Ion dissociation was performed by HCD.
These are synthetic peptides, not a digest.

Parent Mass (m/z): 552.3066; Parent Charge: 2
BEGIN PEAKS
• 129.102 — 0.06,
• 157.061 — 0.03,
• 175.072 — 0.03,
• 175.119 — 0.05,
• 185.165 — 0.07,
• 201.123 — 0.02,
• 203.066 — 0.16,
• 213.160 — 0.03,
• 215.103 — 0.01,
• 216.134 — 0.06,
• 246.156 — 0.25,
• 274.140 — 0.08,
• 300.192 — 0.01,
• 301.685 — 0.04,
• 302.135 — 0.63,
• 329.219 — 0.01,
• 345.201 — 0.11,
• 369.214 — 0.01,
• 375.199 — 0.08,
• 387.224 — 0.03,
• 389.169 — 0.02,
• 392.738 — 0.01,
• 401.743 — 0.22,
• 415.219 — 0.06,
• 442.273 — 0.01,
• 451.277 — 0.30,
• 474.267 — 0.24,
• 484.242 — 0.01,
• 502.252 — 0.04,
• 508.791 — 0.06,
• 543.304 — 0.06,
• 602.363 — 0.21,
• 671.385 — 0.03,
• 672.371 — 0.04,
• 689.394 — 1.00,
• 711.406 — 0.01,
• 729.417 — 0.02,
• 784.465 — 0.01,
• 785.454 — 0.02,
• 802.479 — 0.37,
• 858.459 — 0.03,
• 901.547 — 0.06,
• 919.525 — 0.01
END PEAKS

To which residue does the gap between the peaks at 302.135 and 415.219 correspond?
The match is leucine or isoleucine (L/I): gap 113.084, residue mass 113.084.

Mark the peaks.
{"y_1": 175.119, "y_2": 246.156, "y_3": 375.199, "y_4": 474.267, "y_5": 602.363, "y_5^2": 301.685, "y_6": 689.394, "y_6^2": 345.201, "y_7": 802.479, "y_7^2": 401.743, "y_8": 901.547, "y_8^2": 451.277, "y_9^2": 508.791, "b_2": 203.066, "b_3": 302.135, "b_4": 415.219, "b_5": 502.252, "b_7": 729.417, "b_8": 858.459, "y_6-H2O": 671.385, "y_6-NH3": 672.371, "y_7-H2O": 784.465, "y_7-NH3": 785.454, "y_7-H2O^2": 392.738, "y_8-H2O^2": 442.273, "b_5-H2O": 484.242, "b_7-H2O": 711.406, "a_2": 175.072, "a_3": 274.140, "a_4": 387.224, "p-H2O^2": 543.304, "internal-VI-CO": 185.165, "internal-IS": 201.123, "internal-VI": 213.160, "internal-DV": 215.103, "internal-SK": 216.134, "internal-VIS": 300.192, "internal-ISK": 329.219}

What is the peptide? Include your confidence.
SDVISKVEAR (99%)

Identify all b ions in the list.
b2, b3, b4, b5, b7 and b8.

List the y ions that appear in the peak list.
y1, y2, y3, y4, y5, y6, y7, y8 and y9.

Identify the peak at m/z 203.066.
That's b_2 at m/z 203.066, in other words the first 2 residues (SD), charge 1+.

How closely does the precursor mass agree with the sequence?
Since the calculated m/z is 552.3064, the error works out to +0.4 ppm.